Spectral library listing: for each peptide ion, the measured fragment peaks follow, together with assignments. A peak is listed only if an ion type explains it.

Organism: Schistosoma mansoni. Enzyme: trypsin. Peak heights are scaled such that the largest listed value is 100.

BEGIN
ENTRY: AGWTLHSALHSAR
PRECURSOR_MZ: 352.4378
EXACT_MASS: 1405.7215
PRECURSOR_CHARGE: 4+
mass/charge | Height | label
----- | ----- | -----
101.071 | 12.2 | a2
110.072 | 100.0 | immonium H
112.087 | 2.1 | immonium R-NH3
129.066 | 10.0 | b2
158.093 | 2.8 | y1-NH3
159.092 | 31.6 | immonium W
175.119 | 19.8 | y1
216.113 | 28.7 | int GW-CO
225.099 | 13.7 | int HS
244.108 | 13.7 | int GW
251.151 | 10.3 | int LH
296.136 | 3.5 | int HSA
316.161 | 2.7 | y3-NH3
333.188 | 27.6 | y3
409.222 | 4.0 | int LHSA
470.247 | 20.4 | y4
583.333 | 15.5 | y5
654.371 | 30.7 | y6
723.390 | 4.9 | y7-H2O
741.399 | 72.9 | y7
878.457 | 14.7 | y8
END
Reliability: firm

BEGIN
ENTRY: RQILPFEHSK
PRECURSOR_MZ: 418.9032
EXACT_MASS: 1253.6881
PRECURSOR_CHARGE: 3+
mass/charge | Height | label
----- | ----- | -----
102.055 | 22.3 | immonium E
110.071 | 80.2 | immonium H
112.087 | 23.9 | immonium R-NH3
120.081 | 100.0 | immonium F
129.102 | 84.7 | y1-H2O
130.086 | 38.2 | y1-NH3
147.113 | 37.9 | y1
285.166 | 39.6 | b2
370.255 | 54.3 | a3
371.202 | 11.6 | y3
398.251 | 56.2 | b3
483.339 | 15.5 | a4
511.336 | 15.1 | b4
647.309 | 12.1 | y5
744.365 | 26.3 | y6
END
Reliability: firm

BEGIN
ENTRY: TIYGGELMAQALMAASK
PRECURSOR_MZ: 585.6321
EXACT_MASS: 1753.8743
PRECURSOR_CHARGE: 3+
mass/charge | Height | label
----- | ----- | -----
129.102 | 51.4 | y1-H2O
130.086 | 6.9 | y1-NH3
136.076 | 78.2 | immonium Y
147.112 | 10.7 | y1
187.144 | 100.0 | a2
200.103 | 10.9 | int AQ
215.139 | 22.7 | b2
234.144 | 20.0 | y2
244.092 | 13.0 | int GGE
300.155 | 6.4 | int GEL
305.181 | 4.8 | y3
316.169 | 8.0 | int LMA
376.219 | 24.5 | y4
387.206 | 5.2 | int ALMA
407.155 | 7.2 | int YGGE
507.259 | 32.8 | y5
603.272 | 14.0 | b6-H2O
620.341 | 20.4 | y6
691.382 | 20.9 | y7
716.358 | 10.4 | b7-H2O
802.419 | 12.3 | y8-NH3
819.432 | 11.5 | y8
890.480 | 12.4 | y9
END
Reliability: firm